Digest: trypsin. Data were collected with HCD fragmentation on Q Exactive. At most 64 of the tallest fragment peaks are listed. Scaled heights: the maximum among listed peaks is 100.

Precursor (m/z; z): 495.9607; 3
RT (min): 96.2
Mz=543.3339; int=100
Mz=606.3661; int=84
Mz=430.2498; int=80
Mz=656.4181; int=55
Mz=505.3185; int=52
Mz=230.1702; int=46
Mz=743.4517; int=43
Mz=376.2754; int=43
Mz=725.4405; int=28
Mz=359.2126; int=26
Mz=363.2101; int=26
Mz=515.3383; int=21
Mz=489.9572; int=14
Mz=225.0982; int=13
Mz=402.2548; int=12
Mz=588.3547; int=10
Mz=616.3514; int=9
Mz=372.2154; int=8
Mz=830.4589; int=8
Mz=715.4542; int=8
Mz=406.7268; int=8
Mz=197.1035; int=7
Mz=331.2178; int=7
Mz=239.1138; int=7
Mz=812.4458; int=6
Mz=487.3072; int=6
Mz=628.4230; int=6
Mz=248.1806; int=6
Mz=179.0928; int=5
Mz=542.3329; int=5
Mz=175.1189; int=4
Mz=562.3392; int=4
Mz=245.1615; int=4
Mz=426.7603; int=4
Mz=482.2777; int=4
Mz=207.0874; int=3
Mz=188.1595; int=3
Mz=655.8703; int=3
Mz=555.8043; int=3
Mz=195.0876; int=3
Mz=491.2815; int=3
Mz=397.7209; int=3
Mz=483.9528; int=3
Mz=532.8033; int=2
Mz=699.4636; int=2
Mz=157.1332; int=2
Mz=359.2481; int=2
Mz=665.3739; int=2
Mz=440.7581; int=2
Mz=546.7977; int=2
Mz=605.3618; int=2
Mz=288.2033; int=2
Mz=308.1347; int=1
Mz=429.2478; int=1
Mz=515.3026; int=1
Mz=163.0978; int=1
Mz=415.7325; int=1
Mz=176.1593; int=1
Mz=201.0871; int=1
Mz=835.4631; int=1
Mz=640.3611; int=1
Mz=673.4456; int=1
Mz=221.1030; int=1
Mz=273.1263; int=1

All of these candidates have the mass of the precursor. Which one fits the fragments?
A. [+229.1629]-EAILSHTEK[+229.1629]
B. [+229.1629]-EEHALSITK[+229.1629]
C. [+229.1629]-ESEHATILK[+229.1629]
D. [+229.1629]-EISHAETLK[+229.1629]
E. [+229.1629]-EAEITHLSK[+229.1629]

It's A: [+229.1629]-EAILSHTEK[+229.1629]. b and y ions matched: 14 for A, 3 for B, 3 for C, 3 for D and 4 for E.

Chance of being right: 99%
Peak labels:
ion	m/z
b3	543.33
y3	606.37
b2	430.25
b4	656.42
y2	505.32
whole tag	230.17
b5	743.45
y1	376.28
b5-H2O	725.44
b1	359.21
y4-H2O++	363.21
a3	515.34
parent-H2O+++	489.96
int SH	225.10
a2	402.25
y3-H2O	588.35
y4++	372.22
y5	830.46
a5	715.45
y5-H2O++	406.73
int SH-CO	197.10
a1	331.22
int HT	239.11
y5-H2O	812.45
y2-H2O	487.31
a4	628.42
b7-H2O++	482.28
int SH-H2O	207.09
b8++	555.80
b7++	491.28
y1-NH3	359.25
b6++	440.76
b8-H2O++	546.80
y5++	415.73
int HT-H2O	221.10